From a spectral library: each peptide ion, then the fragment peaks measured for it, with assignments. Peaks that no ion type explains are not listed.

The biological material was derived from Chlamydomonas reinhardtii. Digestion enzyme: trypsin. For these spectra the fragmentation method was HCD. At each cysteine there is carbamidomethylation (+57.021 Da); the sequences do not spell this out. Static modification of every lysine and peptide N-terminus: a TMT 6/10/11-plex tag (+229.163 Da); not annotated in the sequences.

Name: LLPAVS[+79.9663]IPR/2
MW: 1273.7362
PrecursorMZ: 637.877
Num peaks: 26
112.087 3 imm R-17
158.091 3 y1-17
169.096 2 internal PA
175.118 9 y1
230.169 34 cleaved tag
255.144 14 y2-17
268.164 2 internal PAV
272.170 11 y2
282.179 1 internal LPA
315.258 16 a1
343.252 40 b1
361.220 1 y7-98^2+
385.254 3 y3
428.341 6 a2
454.276 2 y4-98
456.336 31 b2
553.343 3 y5-98
588.884 100 parent-98^2+
596.432 2 a4
624.379 3 y6-98
624.425 14 b4
721.432 45 y7-98
723.491 4 b5
792.516 4 b6-98
834.515 19 y8-98
905.599 6 b7-98
Certainty: 99%

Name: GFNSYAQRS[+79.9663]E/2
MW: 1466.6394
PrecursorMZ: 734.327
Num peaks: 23
112.086 17 imm R-17
120.080 3 imm F
136.075 29 imm Y
230.169 66 cleaved tag
259.195 4 a1
287.190 23 b1
406.264 6 a2
434.260 4 b2
548.300 17 b3
577.299 29 b8^2+
607.336 7 a4
611.809 17 b9-98^2+
617.322 5 b4-18
635.331 36 b4
685.333 100 parent-98^2+
770.400 30 a5
780.384 4 b5-18
798.395 40 b5
841.435 6 a6
869.433 29 b6
936.419 4 y8-98
997.490 12 b7
1083.491 5 y9-98
Certainty: 99%